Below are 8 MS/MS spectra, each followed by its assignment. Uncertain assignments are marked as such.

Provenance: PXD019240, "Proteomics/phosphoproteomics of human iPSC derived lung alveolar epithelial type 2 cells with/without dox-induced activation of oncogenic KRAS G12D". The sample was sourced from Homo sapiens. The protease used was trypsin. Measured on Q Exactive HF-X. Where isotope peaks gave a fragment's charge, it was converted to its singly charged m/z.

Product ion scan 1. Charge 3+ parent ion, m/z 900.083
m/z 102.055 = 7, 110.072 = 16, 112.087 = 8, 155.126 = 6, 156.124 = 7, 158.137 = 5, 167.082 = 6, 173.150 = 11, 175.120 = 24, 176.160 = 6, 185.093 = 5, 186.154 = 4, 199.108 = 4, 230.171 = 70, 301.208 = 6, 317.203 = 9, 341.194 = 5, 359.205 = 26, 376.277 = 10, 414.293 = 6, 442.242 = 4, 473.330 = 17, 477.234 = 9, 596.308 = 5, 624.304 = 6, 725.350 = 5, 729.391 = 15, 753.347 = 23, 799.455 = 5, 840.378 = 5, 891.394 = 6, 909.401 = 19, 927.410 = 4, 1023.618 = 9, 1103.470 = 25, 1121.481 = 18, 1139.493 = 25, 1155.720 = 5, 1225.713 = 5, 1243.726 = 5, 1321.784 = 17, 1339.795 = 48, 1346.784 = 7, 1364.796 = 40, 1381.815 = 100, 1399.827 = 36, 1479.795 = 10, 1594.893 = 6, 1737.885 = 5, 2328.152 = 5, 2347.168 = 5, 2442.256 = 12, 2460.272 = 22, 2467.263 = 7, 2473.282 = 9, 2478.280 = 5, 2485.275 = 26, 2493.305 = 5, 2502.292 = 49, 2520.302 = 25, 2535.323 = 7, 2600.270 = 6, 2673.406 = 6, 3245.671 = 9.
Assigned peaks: {"y10-H3PO4": 1381.815, "tag ion": 230.171, "y3": 359.205, "y1": 175.120, "b4": 753.347, "b6-H3PO4": 909.401, "b8-H3PO4": 1121.481, "y10": 1479.795, "b2": 477.234, "b1": 317.203, "imm(R-NH3)": 112.087, "imm(E)": 102.055, "b3": 624.304, "y8-H3PO4": 1155.720, "a4": 725.350, "b5": 840.378, "a3": 596.308, "y3-H2O": 341.194, "y4-H3PO4": 442.242}
Proposed peptide: (tmt)-SC(cam)FESS(ph)PDPELK(tmt)SRT(ph)PSR
Certainty: very likely, 85%
Could also be: (tmt)-SC(cam)FESS(ph)PDPELK(tmt)S(ph)RTPSR (long shot, 5%)
Protein match: Serine/arginine repetitive matrix protein 2 (SRRM2, Q9UQ35)
Observed mass: 2697.227 Da
Residues whose order the peaks leave open: S6-D8, P9-T15, P16-S17

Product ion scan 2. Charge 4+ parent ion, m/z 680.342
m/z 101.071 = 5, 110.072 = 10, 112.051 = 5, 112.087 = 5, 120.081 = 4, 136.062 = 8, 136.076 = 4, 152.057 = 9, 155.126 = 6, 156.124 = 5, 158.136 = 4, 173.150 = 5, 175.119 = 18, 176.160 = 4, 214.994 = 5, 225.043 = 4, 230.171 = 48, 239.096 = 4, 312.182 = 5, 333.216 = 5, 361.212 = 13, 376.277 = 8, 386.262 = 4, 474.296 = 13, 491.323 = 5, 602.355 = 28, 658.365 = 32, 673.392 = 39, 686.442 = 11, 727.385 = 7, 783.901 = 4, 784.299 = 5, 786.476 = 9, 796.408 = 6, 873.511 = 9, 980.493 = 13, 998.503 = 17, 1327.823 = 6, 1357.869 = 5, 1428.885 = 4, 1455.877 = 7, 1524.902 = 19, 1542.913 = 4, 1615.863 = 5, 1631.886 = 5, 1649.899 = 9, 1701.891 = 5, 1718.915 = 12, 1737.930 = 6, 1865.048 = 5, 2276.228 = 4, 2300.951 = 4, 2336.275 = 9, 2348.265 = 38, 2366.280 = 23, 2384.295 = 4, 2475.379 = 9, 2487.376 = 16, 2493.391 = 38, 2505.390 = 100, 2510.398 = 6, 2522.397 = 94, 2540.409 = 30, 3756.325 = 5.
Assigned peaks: {"tag ion": 230.171, "b4": 673.392, "y5": 658.365, "b3": 602.355, "b10-H3PO4": 1524.902, "y1": 175.119, "y9-H3PO4": 998.503, "b2": 474.296, "b1": 361.212, "b5": 786.476, "b6": 873.511, "b9": 1455.877, "y6-H3PO4": 727.385, "b8": 1327.823, "imm(Q)": 101.071, "imm(R-NH3)": 112.087, "a1": 333.216}
Proposed peptide: (tmt)-MLQAISPK(tmt)QS(ph)PSSS(ph)PTRER
Certainty: likely, 80%
Could also be: (tmt)-MLQAISPK(tmt)QSPSS(ph)S(ph)PTRER (long shot, 5%); (tmt)-MLQAISPK(tmt)QS(ph)PS(ph)SSPTRER (long shot, 5%)
Protein match: Choline-phosphate cytidylyltransferase A (PCYT1A, P49585)
Observed mass: 2717.339 Da

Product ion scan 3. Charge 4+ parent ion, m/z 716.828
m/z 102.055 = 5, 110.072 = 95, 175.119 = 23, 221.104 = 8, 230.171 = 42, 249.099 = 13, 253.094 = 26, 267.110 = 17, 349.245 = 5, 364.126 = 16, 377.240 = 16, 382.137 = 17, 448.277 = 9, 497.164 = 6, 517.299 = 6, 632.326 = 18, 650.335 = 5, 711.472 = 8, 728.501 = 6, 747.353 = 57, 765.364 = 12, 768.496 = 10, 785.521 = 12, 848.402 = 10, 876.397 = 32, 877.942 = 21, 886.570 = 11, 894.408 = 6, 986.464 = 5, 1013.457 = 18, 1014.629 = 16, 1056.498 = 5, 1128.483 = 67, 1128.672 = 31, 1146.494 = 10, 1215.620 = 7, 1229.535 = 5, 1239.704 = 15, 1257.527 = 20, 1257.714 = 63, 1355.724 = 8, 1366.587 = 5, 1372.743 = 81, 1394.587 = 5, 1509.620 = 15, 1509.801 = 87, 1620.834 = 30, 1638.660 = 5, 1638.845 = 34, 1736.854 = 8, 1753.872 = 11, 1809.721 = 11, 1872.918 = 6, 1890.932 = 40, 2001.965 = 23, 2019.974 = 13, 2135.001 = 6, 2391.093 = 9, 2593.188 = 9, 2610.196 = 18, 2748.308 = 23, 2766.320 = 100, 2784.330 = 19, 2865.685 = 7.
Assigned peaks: {"imm(H)": 110.072, "y12": 1509.801, "y11": 1372.743, "b8-H3PO4": 1128.483, "y10": 1257.714, "b5-H3PO4": 747.353, "tag ion": 230.171, "y15": 1890.932, "y13": 1638.845, "b6-H3PO4": 876.397, "y9": 1128.672, "y13-H2O": 1620.834, "internal-HD": 253.094, "y1": 175.119, "y16-H2O": 2001.965, "b9-H3PO4": 1257.527, "b7-H3PO4": 1013.457, "b4-H3PO4": 632.326, "internal-DEH": 382.137, "internal-EH": 267.110, "internal-DEH-H2O": 364.126, "y8": 1014.629, "b1": 377.240, "b11-H3PO4": 1509.620, "y10-H2O": 1239.704, "y16": 2019.974, "internal-EH-H2O": 249.099, "y5": 785.521, "y6": 886.570, "y14": 1753.872, "b14-H3PO4": 1809.721, "y5-NH3": 768.496, "b2": 448.277, "y4-NH3": 711.472, "y11-NH3": 1355.724, "y14-NH3": 1736.854, "y15-H2O": 1872.918, "b3-H3PO4": 517.299, "y17": 2135.001, "internal-DDEH": 497.164, "y4": 728.501, "b12-H3PO4": 1638.660, "b10-H3PO4": 1394.587, "imm(E)": 102.055, "a1": 349.245}
Proposed peptide: (tmt)-FAS(ph)DDEHDEHDENGATGPVK(tmt)R
Certainty: near certain, 99%
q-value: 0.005
Protein match: Lupus La protein (SSB, P05455)
Observed mass: 2863.283 Da
Residues whose order the peaks leave open: S3-D4, G14-A15, P18-K20

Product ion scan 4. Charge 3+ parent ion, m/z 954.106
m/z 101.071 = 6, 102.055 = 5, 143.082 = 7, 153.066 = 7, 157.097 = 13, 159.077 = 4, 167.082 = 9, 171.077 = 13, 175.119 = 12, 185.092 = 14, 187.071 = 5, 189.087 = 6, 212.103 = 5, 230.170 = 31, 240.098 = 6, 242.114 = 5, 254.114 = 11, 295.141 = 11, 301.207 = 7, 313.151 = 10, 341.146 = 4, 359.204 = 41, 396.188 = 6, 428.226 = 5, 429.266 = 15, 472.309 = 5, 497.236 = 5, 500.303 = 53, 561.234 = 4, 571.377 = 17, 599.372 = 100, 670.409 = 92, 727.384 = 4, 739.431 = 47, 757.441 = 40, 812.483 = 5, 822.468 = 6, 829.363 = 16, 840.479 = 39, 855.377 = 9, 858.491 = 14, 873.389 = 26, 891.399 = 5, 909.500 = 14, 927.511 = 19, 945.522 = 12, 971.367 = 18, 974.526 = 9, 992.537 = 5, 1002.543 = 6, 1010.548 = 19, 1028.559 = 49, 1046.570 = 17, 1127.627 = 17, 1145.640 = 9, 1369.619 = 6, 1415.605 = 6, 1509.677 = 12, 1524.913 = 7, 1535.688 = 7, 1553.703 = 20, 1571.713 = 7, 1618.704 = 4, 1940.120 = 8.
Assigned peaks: {"b4": 599.372, "b5": 670.409, "b3": 500.303, "b9-H2O": 1028.559, "b6-H2O": 739.431, "y3": 359.204, "b6": 757.441, "b7-H2O": 840.479, "tag ion": 230.170, "y8-H3PO4": 873.389, "b8-H2O": 927.511, "y8": 971.367, "b10-H2O": 1127.627, "a4": 571.377, "b9": 1046.570, "b2": 429.266, "internal-PS": 185.092, "b7": 858.491, "internal-ST-H2O": 171.077, "internal-PS-CO": 157.097, "y1": 175.119, "b8": 945.522, "internal-PSQ-H2O": 295.141, "internal-PSQ": 313.151, "internal-PS-H2O": 167.082, "b10": 1145.640, "b1": 301.207, "imm(Q)": 101.071, "internal-ST": 189.087, "internal-PSPSQ": 497.236, "y4-H3PO4": 428.226, "a3": 472.309, "internal-PSQTM(ox)": 561.234, "internal-AS": 159.077}
Proposed peptide: (tmt)-AQAVASTSTVPSPSQTM(ox)PSC(cam)TS(ph)PSR
Certainty: very likely, 95%
Protein match: AN1-type zinc finger protein 2B (ZFAND2B, Q8WV99)
Observed mass: 2859.296 Da
Residues whose order the peaks leave open: P11-M17, P18-S22, P23-S24

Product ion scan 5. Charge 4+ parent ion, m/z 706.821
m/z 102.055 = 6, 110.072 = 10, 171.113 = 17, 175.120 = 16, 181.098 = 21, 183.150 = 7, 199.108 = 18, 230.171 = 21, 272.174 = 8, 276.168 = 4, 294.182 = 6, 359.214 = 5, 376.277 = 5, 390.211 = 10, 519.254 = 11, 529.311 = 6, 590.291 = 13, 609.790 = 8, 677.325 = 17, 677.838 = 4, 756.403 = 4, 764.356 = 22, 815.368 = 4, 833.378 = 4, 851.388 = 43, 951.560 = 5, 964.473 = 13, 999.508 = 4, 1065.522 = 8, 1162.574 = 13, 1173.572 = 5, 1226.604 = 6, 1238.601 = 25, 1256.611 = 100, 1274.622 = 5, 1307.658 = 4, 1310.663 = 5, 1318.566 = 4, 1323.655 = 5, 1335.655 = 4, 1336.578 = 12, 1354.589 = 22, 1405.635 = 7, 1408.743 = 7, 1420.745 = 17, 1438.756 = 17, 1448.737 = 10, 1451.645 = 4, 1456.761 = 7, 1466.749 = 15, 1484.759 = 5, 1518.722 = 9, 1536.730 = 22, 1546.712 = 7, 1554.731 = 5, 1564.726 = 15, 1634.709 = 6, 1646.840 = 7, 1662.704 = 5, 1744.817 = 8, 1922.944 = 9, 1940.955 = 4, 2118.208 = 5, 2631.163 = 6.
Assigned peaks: {"y8": 851.388, "y7": 764.356, "b10-H3PO4": 1354.589, "tag ion": 230.171, "y6": 677.325, "y1": 175.120, "b12-H3PO4": 1564.726, "y11": 1162.574, "y5": 590.291, "y9": 964.473, "y4": 519.254, "y3": 390.211, "y10": 1065.522, "imm(E)": 102.055, "a12": 1634.709, "b1": 359.214, "b12": 1662.704, "b9-H3PO4": 1173.572, "b7-H3PO4": 999.508, "y8-H2O": 833.378, "y2": 276.168, "b11-H3PO4": 1451.645}
Proposed peptide: (tmt)-EQGT(ph)ESRSST(ph)PLPTISSSAENTR
Certainty: long shot, 30%
Could also be: (tmt)-EQGTESRSS(ph)T(ph)PLPTISSSAENTR (long shot, 25%); (tmt)-EQGTESRS(ph)ST(ph)PLPTISSSAENTR (long shot, 20%); (tmt)-EQGTES(ph)RSST(ph)PLPTISSSAENTR (long shot, 20%)
Protein match: Lamina-associated polypeptide 2, isoform alpha (TMPO, P42166)
Observed mass: 2823.255 Da

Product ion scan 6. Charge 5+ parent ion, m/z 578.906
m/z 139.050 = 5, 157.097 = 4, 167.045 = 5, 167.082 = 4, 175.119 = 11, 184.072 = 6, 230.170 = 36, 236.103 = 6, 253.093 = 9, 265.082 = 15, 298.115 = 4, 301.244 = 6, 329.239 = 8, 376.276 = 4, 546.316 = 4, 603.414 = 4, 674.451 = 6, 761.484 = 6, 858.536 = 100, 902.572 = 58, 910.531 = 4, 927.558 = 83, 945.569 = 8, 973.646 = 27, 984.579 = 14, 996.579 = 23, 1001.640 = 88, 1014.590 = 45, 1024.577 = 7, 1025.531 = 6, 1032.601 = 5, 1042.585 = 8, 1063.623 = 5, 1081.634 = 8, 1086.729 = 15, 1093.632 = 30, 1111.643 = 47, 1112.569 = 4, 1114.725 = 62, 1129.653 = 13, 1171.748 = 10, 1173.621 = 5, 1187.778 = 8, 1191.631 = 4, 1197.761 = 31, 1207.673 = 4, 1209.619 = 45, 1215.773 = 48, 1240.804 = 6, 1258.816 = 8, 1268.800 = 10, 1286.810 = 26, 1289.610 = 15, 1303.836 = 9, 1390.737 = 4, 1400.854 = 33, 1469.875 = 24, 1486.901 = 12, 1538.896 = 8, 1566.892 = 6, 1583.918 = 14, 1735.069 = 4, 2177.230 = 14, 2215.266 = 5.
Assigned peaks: {"y6": 858.536, "b5": 1001.640, "y7-H3PO4": 927.558, "b6": 1114.725, "b4": 902.572, "b7": 1215.773, "y9-H3PO4": 1111.643, "y8-H3PO4": 1014.590, "y9": 1209.619, "tag ion": 230.170, "b9": 1400.854, "b7-H2O": 1197.761, "a5": 973.646, "b8": 1286.810, "b10-H3PO4": 1469.875, "a6": 1086.729, "b11-H3PO4": 1583.918, "y1": 175.119, "b8-H2O": 1268.800, "a8": 1258.816, "a7": 1187.778, "b1": 329.239, "y7": 1025.531, "a1": 301.244, "y5": 761.484, "y4": 674.451, "y3": 603.414, "y8": 1112.569}
Proposed peptide: (tmt)-VTDK(tmt)VLTANS(ph)NPSS(ph)PSAAK(tmt)R
Certainty: very likely, 95%
Could also be: (tmt)-VTDK(tmt)VLTANS(ph)NPS(ph)SPSAAK(tmt)R (long shot, 5%)
Protein match: MRG/MORF4L-binding protein (MRGBP, Q9NV56)
Observed mass: 2889.494 Da
Residues whose order the peaks leave open: T2-K4, S10-N11, A18-K19

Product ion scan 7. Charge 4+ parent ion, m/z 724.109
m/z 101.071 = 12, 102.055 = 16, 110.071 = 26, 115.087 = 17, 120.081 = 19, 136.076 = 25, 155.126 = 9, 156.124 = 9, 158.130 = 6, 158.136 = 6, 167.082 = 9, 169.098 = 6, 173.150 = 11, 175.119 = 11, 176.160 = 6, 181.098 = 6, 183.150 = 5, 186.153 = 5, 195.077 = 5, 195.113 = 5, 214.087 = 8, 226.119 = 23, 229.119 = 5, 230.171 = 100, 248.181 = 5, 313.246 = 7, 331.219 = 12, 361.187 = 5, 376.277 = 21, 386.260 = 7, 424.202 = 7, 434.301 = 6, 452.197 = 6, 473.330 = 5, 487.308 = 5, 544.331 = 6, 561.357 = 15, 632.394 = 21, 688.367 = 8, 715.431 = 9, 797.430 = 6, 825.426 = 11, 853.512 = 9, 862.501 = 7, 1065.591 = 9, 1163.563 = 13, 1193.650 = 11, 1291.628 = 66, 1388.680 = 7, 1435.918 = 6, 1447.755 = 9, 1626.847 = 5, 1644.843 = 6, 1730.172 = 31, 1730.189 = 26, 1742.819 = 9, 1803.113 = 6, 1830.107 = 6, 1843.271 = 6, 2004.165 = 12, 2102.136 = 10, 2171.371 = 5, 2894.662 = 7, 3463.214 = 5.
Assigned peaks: {"tag ion": 230.171, "b9": 1291.628, "y1": 376.277, "y4": 632.394, "imm(F)": 120.081, "y3": 561.357, "b8": 1163.563, "b1": 331.219, "imm(Q)": 101.071, "b9-H3PO4": 1193.650, "b13": 1742.819, "b8-H3PO4": 1065.591, "b6-H3PO4": 853.512, "y5-CH4SO": 715.431, "b10": 1388.680, "y6-CH4SO": 862.501, "internal-PPPC(cam)": 452.197, "y3-NH3": 544.331, "b13-H3PO4": 1644.843, "a3": 487.308}
Proposed peptide: (tmt)-TPSLRS(ph)PDQPPPC(cam)PQFM(ox)AQGK(tmt)
Certainty: likely, 70%
Could also be: (tmt)-TPS(ph)LRSPDQPPPC(cam)PQFM(ox)AQGK(tmt) (long shot, 20%)
Protein match: Isoform Gamma of Paxillin (PXN, P49023-3)
Observed mass: 2892.407 Da

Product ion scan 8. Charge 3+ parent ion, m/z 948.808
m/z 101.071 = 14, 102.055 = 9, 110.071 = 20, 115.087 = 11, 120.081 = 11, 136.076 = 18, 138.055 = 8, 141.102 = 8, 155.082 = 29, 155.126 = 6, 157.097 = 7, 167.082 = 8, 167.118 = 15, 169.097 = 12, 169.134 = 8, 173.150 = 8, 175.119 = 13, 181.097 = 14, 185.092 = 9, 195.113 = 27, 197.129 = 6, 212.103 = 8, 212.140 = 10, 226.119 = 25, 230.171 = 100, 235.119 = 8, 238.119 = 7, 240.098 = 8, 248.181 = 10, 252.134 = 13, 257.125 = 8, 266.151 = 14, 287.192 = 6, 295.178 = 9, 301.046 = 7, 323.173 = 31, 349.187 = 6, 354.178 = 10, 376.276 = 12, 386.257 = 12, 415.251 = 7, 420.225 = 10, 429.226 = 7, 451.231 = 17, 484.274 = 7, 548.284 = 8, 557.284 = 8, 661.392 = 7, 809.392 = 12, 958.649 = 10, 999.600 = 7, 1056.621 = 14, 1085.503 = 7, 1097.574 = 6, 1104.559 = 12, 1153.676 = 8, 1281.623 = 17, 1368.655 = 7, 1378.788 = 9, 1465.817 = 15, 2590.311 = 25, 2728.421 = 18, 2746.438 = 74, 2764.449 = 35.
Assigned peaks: {"tag ion": 230.171, "imm(Y)": 136.076, "y11": 1281.623, "b11-H3PO4": 1465.817, "b7-H3PO4": 1056.621, "imm(Q)": 101.071, "y1": 175.119, "y7": 809.392, "imm(F)": 120.081, "b10-H3PO4": 1378.788, "imm(E)": 102.055, "b8-H3PO4": 1153.676, "b2": 415.251, "y12": 1368.655, "y9": 1085.503, "b6-H3PO4": 999.600, "b3-H3PO4": 484.274, "b6": 1097.574, "b1": 287.192}
Proposed peptide: (tmt)-GQS(ph)TGK(tmt)GPPQSPVFEGVYNNSR
Certainty: very likely, 85%
Could also be: (tmt)-GQST(ph)GK(tmt)GPPQSPVFEGVYNNSR (long shot, 10%)
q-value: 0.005
Protein match: Ataxin-2-like protein (ATXN2L, Q8WWM7)
Observed mass: 2843.402 Da
Residues whose order the peaks leave open: S3-K6, G7-Q10, P12-V13, F14-E15, G16-S21